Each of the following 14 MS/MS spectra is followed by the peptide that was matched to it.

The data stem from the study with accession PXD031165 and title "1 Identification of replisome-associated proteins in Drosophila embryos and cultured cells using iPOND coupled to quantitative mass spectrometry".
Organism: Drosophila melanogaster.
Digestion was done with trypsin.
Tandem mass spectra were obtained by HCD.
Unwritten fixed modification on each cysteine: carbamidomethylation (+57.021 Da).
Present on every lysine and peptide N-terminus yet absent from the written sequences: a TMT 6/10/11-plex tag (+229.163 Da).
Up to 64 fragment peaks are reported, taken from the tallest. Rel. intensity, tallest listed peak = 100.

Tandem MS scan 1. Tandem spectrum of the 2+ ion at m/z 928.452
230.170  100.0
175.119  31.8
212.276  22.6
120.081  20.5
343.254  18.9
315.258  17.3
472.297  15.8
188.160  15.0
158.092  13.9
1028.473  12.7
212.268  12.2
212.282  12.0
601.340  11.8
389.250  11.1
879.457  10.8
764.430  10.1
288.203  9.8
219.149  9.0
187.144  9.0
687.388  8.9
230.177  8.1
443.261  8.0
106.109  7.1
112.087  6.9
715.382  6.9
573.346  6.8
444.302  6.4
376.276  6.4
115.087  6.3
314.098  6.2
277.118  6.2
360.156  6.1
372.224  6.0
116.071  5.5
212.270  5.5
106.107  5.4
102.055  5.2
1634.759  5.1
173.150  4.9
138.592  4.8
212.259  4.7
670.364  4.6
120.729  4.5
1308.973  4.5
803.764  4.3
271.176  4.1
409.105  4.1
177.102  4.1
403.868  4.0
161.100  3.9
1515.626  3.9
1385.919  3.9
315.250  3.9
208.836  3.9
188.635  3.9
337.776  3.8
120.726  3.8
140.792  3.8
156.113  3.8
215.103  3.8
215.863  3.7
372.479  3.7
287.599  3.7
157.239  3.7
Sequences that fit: {"IEENM[Oxidation]DDVFETLR": "99%"}
Calculated monoisotopic mass: 1854.8872 Da
Species: Drosophila melanogaster
Peaks accounted for:
175.119,y1
288.203,y2
389.250,y3
764.430,y6
879.457,y7
343.254,b1
472.297,b2
601.340,b3
715.382,b4
158.092,y1-NH3
271.176,y2-NH3
372.224,y3-NH3
1028.473,b7-CH4SO
315.258,a1
444.302,a2
573.346,a3
687.388,a4
102.055,Imm-E
112.087,Imm-R-NH3
120.081,Imm-F
230.170,whole tag

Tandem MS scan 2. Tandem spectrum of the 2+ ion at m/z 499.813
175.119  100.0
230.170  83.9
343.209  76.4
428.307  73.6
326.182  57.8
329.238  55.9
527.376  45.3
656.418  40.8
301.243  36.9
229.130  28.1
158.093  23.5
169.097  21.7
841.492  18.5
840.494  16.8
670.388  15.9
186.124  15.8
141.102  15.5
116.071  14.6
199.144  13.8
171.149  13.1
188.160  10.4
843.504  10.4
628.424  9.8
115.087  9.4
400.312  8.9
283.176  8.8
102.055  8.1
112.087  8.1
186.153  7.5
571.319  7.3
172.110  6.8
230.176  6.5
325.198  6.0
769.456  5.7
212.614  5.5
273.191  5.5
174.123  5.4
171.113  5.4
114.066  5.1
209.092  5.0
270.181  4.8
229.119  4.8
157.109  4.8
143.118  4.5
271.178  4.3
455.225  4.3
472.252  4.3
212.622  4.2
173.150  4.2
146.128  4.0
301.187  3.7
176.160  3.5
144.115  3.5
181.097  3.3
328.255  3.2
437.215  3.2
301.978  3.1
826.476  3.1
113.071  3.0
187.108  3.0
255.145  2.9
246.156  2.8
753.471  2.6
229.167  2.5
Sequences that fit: {"VVVEPAR": "99%"}
Calculated monoisotopic mass: 997.6123 Da
Species: Drosophila melanogaster
Peaks accounted for:
175.119,y1
246.156,y2
343.209,y3
472.252,y4
571.319,y5
670.388,y6
329.238,b1
428.307,b2
527.376,b3
656.418,b4
753.471,b5
157.109,y1-H2O
158.093,y1-NH3
229.130,y2-NH3
325.198,y3-H2O
326.182,y3-NH3
455.225,y4-NH3
301.243,a1
400.312,a2
628.424,a4
141.102,internal-PA-CO
169.097,internal-PA
171.149,internal-VV-CO
199.144,internal-VV
229.119,internal-VE
102.055,Imm-E
112.087,Imm-R-NH3
230.170,whole tag

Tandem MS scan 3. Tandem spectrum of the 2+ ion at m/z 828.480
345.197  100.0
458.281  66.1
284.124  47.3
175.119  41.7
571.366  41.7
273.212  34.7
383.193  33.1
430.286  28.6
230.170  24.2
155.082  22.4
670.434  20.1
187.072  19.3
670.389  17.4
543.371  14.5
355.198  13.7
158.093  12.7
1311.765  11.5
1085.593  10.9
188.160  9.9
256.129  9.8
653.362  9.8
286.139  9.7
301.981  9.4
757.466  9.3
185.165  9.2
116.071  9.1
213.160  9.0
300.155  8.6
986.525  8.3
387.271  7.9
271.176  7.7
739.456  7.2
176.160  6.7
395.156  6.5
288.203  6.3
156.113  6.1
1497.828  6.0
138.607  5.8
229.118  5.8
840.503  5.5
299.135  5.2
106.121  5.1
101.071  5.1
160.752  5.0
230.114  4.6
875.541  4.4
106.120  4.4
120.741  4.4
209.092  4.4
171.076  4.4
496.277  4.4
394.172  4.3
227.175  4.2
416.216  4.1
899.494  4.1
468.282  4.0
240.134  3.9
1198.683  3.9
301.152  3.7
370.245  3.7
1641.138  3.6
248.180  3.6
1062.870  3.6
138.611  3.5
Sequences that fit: {"DLIVSTQPGEVIR": "99%"}
Calculated monoisotopic mass: 1654.9457 Da
Species: Drosophila melanogaster
Peaks accounted for:
175.119,y1
288.203,y2
387.271,y3
670.389,y6
899.494,y8
986.525,y9
1085.593,y10
1198.683,y11
1311.765,y12
345.197,b1
458.281,b2
571.366,b3
670.434,b4
757.466,b5
158.093,y1-NH3
271.176,y2-NH3
370.245,y3-NH3
653.362,y6-NH3
739.456,b5-H2O
840.503,b6-H2O
430.286,a2
543.371,a3
155.082,internal-PG
185.165,internal-IV-CO
187.072,internal-GE
213.160,internal-IV
227.175,internal-LI
229.118,internal-EV
230.114,internal-TQ
284.124,internal-PGE
286.139,internal-GEV
383.193,internal-PGEV
416.216,internal-VSTQ
496.277,internal-PGEVI
101.071,Imm-Q
230.170,whole tag

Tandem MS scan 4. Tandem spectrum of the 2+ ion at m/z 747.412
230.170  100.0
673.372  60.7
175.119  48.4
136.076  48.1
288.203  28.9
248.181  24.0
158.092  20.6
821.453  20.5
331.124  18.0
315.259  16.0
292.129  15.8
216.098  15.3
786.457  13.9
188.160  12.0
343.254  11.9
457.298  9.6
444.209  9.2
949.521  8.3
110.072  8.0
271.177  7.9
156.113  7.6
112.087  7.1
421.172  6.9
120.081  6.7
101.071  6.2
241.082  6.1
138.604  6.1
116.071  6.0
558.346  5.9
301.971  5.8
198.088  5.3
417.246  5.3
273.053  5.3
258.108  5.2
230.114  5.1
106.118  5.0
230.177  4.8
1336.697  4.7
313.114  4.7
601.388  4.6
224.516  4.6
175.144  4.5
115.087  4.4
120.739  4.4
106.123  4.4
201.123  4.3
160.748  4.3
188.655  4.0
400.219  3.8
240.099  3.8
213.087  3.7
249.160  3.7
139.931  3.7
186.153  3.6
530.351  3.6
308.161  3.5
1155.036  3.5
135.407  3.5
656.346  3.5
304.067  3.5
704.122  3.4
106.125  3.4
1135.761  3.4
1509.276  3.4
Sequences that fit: {"INTDIYQELR": "99%"}
Calculated monoisotopic mass: 1492.8088 Da
Species: Drosophila melanogaster
Peaks accounted for:
175.119,y1
288.203,y2
417.246,y3
821.453,y6
343.254,b1
457.298,b2
558.346,b3
673.372,b4
786.457,b5
949.521,b6
158.092,y1-NH3
271.177,y2-NH3
400.219,y3-NH3
656.346,b4-NH3
315.259,a1
530.351,a3
198.088,internal-NT-H2O
216.098,internal-NT
230.114,internal-QE-CO
240.099,internal-QE-H2O
258.108,internal-QE
292.129,internal-YQ
313.114,internal-NTD-H2O
331.124,internal-NTD
421.172,internal-YQE
444.209,internal-NTDI
101.071,Imm-Q
112.087,Imm-R-NH3
136.076,Imm-Y
230.170,whole tag

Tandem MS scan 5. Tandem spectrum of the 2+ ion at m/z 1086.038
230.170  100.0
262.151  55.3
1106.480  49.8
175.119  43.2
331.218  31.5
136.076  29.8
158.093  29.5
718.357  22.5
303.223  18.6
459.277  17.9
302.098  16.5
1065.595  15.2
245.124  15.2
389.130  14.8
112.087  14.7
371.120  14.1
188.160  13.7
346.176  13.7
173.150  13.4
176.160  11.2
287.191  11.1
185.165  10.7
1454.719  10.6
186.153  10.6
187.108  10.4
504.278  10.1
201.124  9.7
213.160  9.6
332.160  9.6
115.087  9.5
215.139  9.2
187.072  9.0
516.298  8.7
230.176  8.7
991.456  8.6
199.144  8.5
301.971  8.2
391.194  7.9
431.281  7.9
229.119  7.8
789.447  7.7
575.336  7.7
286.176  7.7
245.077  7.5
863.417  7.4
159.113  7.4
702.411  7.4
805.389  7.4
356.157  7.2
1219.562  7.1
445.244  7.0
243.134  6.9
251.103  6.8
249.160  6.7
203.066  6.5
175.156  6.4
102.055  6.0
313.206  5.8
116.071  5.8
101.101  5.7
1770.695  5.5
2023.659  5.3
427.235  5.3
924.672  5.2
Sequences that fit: {"TQGSDSGEDLYSVVLESR": "99%"}
Calculated monoisotopic mass: 2170.0593 Da
Peaks accounted for:
175.119,y1
262.151,y2
391.194,y3
504.278,y4
702.411,y6
789.447,y7
1065.595,y9
331.218,b1
459.277,b2
516.298,b3
718.357,b5
805.389,b6
991.456,b8
1106.480,b9
1219.562,b10
158.093,y1-NH3
245.124,y2-NH3
303.223,a1
431.281,a2
159.113,internal-SV-CO
185.165,internal-VL-CO
187.072,internal-GE
187.108,internal-SV
199.144,internal-VV
201.124,internal-DL-CO
203.066,internal-SD
213.160,internal-VL
215.139,internal-LE-CO
229.119,internal-DL
243.134,internal-LE
245.077,internal-ED
251.103,internal-YS
286.176,internal-SVV
302.098,internal-GED
389.130,internal-DSGE
102.055,Imm-E
112.087,Imm-R-NH3
136.076,Imm-Y
230.170,whole tag

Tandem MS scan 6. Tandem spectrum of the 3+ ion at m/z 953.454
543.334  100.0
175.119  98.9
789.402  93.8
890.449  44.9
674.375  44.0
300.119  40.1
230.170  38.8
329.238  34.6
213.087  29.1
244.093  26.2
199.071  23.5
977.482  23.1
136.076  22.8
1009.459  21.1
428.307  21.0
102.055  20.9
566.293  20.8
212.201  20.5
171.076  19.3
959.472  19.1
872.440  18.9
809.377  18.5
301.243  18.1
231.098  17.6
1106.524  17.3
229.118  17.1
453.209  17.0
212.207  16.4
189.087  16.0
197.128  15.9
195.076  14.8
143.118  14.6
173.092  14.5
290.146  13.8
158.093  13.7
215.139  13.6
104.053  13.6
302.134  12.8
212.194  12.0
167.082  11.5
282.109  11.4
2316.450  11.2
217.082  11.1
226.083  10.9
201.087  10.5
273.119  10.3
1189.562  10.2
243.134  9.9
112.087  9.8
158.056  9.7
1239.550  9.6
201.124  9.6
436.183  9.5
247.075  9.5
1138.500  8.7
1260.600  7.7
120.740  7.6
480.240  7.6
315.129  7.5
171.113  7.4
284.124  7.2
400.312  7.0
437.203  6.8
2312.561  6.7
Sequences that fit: {"VVDMDTSETAVELTEAENELYDR": "99%"}
Calculated monoisotopic mass: 2857.3378 Da
Peaks accounted for:
175.119,y1
290.146,y2
453.209,y3
566.293,y4
809.377,y6
1009.459,y8
1138.500,y9
1239.550,y10
329.238,b1
428.307,b2
543.334,b3
674.375,b4
789.402,b5
890.449,b6
977.482,b7
1106.524,b8
158.093,y1-NH3
273.119,y2-NH3
436.183,y3-NH3
872.440,b6-H2O
959.472,b7-H2O
1189.562,b9-H2O
1260.600,b10-H2O
301.243,a1
400.312,a2
143.118,internal-AV-CO
171.076,internal-TS-H2O
171.113,internal-AV
173.092,internal-TA
189.087,internal-TS
197.128,internal-LT-H2O
199.071,internal-DT-H2O
201.087,internal-EA
201.124,internal-VE-CO
213.087,internal-ET-H2O
215.139,internal-LT
217.082,internal-DT
226.083,internal-EN-H2O
229.118,internal-VE
231.098,internal-ET
243.134,internal-EL
244.093,internal-EN
247.075,internal-DM
284.124,internal-ETA-H2O
302.134,internal-ETA
315.129,internal-AEN
102.055,Imm-E
104.053,Imm-M
112.087,Imm-R-NH3
136.076,Imm-Y
230.170,whole tag

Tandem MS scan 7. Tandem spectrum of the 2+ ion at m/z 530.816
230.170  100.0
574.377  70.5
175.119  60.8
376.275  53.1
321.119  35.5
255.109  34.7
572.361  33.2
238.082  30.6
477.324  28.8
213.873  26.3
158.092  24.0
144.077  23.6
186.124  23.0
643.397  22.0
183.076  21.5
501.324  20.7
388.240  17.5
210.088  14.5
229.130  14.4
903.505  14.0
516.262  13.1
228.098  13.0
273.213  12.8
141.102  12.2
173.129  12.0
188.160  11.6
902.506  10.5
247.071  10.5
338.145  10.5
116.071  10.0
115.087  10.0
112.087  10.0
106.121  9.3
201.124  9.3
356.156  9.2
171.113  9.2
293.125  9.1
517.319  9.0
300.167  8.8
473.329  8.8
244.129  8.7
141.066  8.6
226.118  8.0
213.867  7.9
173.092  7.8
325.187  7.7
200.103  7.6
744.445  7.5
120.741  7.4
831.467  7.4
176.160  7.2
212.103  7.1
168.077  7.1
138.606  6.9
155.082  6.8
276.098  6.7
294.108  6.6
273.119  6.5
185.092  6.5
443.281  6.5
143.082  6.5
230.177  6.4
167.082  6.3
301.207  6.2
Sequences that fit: {"ASIAATAAR": "90%"}
Calculated monoisotopic mass: 1059.6239 Da
Species: Drosophila melanogaster
Peaks accounted for:
175.119,y1
301.207,b1
388.240,b2
501.324,b3
572.361,b4
643.397,b5
744.445,b6
158.092,y1-NH3
229.130,y2-NH3
300.167,y3-NH3
273.213,a1
473.329,a3
226.118,internal-AAT-H2O
244.129,internal-AAT
112.087,Imm-R-NH3
230.170,whole tag

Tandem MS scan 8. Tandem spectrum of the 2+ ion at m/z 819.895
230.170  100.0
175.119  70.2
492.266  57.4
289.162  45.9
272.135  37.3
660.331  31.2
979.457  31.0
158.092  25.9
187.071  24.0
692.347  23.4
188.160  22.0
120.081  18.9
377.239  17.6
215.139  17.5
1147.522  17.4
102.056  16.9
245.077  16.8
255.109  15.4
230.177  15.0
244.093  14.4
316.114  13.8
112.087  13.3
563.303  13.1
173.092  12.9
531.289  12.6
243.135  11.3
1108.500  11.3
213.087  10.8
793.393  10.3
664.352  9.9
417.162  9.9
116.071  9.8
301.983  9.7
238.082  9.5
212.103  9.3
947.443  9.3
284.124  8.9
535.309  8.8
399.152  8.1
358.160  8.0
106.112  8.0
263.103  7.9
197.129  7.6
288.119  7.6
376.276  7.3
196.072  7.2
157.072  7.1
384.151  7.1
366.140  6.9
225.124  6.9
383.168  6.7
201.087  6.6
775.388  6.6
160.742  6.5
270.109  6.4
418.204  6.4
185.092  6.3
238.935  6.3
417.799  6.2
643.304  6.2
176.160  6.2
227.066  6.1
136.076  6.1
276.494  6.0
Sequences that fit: {"FDAETADELENR": "99%"}
Calculated monoisotopic mass: 1637.7736 Da
Species: Drosophila melanogaster
Peaks accounted for:
175.119,y1
289.162,y2
418.204,y3
531.289,y4
660.331,y5
947.443,y8
1147.522,y10
377.239,b1
492.266,b2
563.303,b3
692.347,b4
793.393,b5
979.457,b7
1108.500,b8
158.092,y1-NH3
272.135,y2-NH3
643.304,y5-NH3
775.388,b5-H2O
535.309,a3
664.352,a4
173.092,internal-TA
187.071,internal-DA
201.087,internal-AE
215.139,internal-EL-CO
225.124,internal-EL-H2O
227.066,internal-DE-H2O
243.135,internal-EL
244.093,internal-EN
245.077,internal-DE
270.109,internal-TAD-H2O
288.119,internal-TAD
316.114,internal-DAE
358.160,internal-DEL
417.162,internal-DAET
102.056,Imm-E
112.087,Imm-R-NH3
120.081,Imm-F
230.170,whole tag

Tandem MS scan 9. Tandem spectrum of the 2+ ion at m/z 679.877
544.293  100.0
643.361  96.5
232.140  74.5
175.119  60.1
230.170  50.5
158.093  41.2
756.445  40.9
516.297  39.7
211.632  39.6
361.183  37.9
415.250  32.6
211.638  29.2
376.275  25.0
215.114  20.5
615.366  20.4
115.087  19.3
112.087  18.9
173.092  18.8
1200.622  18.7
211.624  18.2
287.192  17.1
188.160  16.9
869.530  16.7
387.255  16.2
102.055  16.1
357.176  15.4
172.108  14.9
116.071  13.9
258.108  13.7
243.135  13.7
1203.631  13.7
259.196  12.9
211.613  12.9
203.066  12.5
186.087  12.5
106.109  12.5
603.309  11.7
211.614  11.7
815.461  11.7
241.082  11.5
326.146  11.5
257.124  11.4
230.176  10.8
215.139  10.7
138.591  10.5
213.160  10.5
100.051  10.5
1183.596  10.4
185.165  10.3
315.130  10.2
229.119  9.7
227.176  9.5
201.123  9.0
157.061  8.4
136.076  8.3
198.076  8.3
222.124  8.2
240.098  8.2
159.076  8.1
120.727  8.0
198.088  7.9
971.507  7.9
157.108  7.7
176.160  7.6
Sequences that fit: {"GQEVILEEGR": "99%"}
Calculated monoisotopic mass: 1357.7404 Da
Peaks accounted for:
175.119,y1
232.140,y2
361.183,y3
603.309,y5
815.461,y7
287.192,b1
415.250,b2
544.293,b3
643.361,b4
756.445,b5
869.530,b6
157.108,y1-H2O
158.093,y1-NH3
215.114,y2-NH3
259.196,a1
387.255,a2
516.297,a3
615.366,a4
185.165,internal-VI-CO
201.123,internal-EV-CO
213.160,internal-VI
215.139,internal-LE-CO
227.176,internal-IL
229.119,internal-EV
240.098,internal-QE-H2O
243.135,internal-LE
258.108,internal-QE
357.176,internal-QEV
102.055,Imm-E
112.087,Imm-R-NH3
230.170,whole tag

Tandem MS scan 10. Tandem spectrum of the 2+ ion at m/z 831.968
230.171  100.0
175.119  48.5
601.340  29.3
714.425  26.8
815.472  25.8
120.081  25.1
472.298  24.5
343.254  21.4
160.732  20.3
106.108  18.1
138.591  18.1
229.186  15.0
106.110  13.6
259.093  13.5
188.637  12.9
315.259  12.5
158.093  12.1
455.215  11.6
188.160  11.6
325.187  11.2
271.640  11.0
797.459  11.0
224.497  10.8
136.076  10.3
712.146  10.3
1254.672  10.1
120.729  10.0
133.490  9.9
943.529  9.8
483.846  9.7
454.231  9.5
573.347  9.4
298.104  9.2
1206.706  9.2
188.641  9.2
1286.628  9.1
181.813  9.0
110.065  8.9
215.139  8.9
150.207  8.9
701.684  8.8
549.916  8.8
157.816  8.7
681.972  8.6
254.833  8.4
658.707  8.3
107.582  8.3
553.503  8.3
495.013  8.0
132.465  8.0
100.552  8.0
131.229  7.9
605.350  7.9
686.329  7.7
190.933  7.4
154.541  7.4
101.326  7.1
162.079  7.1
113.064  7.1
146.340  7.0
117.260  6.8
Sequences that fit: {"LEELTQEIFGVR": "99%"}
Calculated monoisotopic mass: 1661.9191 Da
Species: Drosophila melanogaster
Peaks accounted for:
175.119,y1
343.254,b1
472.298,b2
601.340,b3
714.425,b4
815.472,b5
943.529,b6
158.093,y1-NH3
797.459,b5-H2O
315.259,a1
573.347,a3
120.081,Imm-F
230.171,whole tag

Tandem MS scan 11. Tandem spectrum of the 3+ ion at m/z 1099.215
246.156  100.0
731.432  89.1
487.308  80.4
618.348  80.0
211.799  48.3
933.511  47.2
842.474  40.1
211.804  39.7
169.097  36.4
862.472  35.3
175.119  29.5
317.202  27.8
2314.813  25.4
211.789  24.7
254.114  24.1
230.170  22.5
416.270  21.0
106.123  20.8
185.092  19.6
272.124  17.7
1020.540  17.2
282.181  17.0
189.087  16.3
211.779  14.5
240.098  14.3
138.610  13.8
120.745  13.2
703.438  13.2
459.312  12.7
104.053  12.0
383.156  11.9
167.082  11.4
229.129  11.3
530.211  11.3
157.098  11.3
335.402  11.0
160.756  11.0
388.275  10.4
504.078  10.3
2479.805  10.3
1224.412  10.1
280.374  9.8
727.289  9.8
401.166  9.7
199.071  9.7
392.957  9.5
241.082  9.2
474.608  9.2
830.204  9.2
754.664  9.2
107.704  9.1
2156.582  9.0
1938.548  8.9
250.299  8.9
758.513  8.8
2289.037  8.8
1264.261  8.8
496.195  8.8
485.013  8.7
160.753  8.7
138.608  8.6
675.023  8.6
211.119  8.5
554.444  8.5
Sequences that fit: {"SVAMLMASPSSEEQSVATSTTEPAIISDAR": "90%"}
Calculated monoisotopic mass: 3294.6162 Da
Species: Drosophila melanogaster
Peaks accounted for:
175.119,y1
246.156,y2
842.474,y8
317.202,b1
416.270,b2
487.308,b3
618.348,b4
731.432,b5
862.472,b6
933.511,b7
1020.540,b8
229.129,y2-NH3
388.275,a2
459.312,a3
703.438,a5
157.098,internal-SP-CO
167.082,internal-SP-H2O
169.097,internal-PA
185.092,internal-SP
189.087,internal-TS
254.114,internal-SPS-H2O
272.124,internal-SPS
282.181,internal-PAI
401.166,internal-PSSE
530.211,internal-PSSEE
104.053,Imm-M
230.170,whole tag

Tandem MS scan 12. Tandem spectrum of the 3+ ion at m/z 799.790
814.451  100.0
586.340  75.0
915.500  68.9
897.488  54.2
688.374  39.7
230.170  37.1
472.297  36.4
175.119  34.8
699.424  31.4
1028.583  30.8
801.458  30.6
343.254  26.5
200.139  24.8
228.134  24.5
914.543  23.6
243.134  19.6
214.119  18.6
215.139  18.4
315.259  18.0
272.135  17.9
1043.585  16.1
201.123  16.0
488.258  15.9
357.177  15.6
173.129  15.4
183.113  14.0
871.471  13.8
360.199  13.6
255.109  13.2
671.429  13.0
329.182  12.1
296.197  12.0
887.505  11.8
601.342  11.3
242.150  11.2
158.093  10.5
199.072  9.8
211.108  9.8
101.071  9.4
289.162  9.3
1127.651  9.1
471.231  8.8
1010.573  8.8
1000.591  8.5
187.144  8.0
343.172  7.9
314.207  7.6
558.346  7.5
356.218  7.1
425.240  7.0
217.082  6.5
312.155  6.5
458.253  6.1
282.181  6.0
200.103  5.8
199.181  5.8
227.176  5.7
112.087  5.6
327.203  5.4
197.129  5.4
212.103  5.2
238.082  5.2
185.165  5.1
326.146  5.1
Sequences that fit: {"IENLDTLVNLEILSLQANR": "99%"}
Calculated monoisotopic mass: 2396.3478 Da
Species: Drosophila melanogaster
Peaks accounted for:
175.119,y1
289.162,y2
360.199,y3
488.258,y4
601.342,y5
688.374,y6
801.458,y7
914.543,y8
1043.585,y9
343.254,b1
472.297,b2
586.340,b3
699.424,b4
814.451,b5
915.500,b6
1028.583,b7
1127.651,b8
158.093,y1-NH3
272.135,y2-NH3
343.172,y3-NH3
471.231,y4-NH3
897.488,b6-H2O
1010.573,b7-H2O
315.259,a1
558.346,a3
671.429,a4
887.505,a6
1000.591,a7
173.129,internal-LS-CO
183.113,internal-LS-H2O
187.144,internal-TL-CO
197.129,internal-TL-H2O
199.072,internal-DT-H2O
199.181,internal-IL-CO
200.103,internal-QA
200.139,internal-NL-CO
201.123,internal-LS
214.119,internal-VN
215.139,internal-TL
217.082,internal-DT
227.176,internal-IL
228.134,internal-NL
242.150,internal-LQ
243.134,internal-LE
296.197,internal-TLV-H2O
314.207,internal-TLV
327.203,internal-LVN
329.182,internal-SLQ
356.218,internal-LEI
357.177,internal-ENL
101.071,Imm-Q
112.087,Imm-R-NH3
230.170,whole tag

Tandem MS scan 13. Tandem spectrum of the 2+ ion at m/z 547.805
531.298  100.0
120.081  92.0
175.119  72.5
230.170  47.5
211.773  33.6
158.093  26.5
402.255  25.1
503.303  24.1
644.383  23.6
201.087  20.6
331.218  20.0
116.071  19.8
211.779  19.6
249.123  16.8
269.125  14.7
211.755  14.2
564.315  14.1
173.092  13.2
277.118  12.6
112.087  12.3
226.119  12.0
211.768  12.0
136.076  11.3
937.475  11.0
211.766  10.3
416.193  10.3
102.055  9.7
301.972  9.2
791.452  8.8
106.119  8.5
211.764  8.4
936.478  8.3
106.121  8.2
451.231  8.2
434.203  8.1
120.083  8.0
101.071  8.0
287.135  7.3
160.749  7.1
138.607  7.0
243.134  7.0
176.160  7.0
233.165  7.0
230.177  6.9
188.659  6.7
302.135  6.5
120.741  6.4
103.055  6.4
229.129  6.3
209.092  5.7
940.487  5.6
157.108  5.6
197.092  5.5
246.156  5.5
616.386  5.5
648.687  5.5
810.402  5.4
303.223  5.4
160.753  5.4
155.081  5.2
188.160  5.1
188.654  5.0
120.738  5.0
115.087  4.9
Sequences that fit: {"TAEIFER": "98%"}
Calculated monoisotopic mass: 1093.5971 Da
Species: Drosophila melanogaster
Peaks accounted for:
175.119,y1
451.231,y3
564.315,y4
331.218,b1
402.255,b2
531.298,b3
644.383,b4
791.452,b5
157.108,y1-H2O
158.093,y1-NH3
287.135,y2-NH3
434.203,y3-NH3
303.223,a1
503.303,a3
616.386,a4
173.092,internal-AE-CO
201.087,internal-AE
243.134,internal-EI
249.123,internal-FE-CO
277.118,internal-FE
102.055,Imm-E
112.087,Imm-R-NH3
120.081,Imm-F
230.170,whole tag

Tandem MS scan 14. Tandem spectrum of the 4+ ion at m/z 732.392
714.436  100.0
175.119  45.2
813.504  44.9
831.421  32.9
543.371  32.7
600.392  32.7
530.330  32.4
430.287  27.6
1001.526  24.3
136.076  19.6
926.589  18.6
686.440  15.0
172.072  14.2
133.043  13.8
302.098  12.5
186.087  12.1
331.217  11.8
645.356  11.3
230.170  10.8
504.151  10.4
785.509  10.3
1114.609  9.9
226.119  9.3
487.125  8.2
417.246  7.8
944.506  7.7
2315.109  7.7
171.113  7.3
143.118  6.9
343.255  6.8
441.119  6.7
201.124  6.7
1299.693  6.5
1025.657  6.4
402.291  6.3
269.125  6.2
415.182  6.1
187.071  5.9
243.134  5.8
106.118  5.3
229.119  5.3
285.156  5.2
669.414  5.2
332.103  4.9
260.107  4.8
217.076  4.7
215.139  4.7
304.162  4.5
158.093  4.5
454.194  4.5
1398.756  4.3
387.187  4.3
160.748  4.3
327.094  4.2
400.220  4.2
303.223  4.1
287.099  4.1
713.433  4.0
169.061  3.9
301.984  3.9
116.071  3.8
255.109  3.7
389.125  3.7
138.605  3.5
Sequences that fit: {"TVLGNVLVCGNGDVGQLGLGEDILER": "99%"}
Calculated monoisotopic mass: 2925.5433 Da
Species: Drosophila melanogaster
Peaks accounted for:
175.119,y1
304.162,y2
417.246,y3
530.330,y4
645.356,y5
831.421,y7
944.506,y8
1001.526,y9
1114.609,y10
1299.693,y12
1398.756,y13
331.217,b1
430.287,b2
543.371,b3
600.392,b4
714.436,b5
813.504,b6
926.589,b7
1025.657,b8
158.093,y1-NH3
400.220,y3-NH3
303.223,a1
402.291,a2
686.440,a5
785.509,a6
143.118,internal-LG-CO
169.061,internal-GE-H2O
171.113,internal-LG
172.072,internal-GN
186.087,internal-GQ
187.071,internal-GE
201.124,internal-DI-CO
215.139,internal-LE-CO
229.119,internal-DI
243.134,internal-LE
260.107,internal-VC
285.156,internal-LGN
287.099,internal-NGD
302.098,internal-GED
332.103,internal-CGN
389.125,internal-CGNG
415.182,internal-LGED
133.043,Imm-C(cam)
230.170,whole tag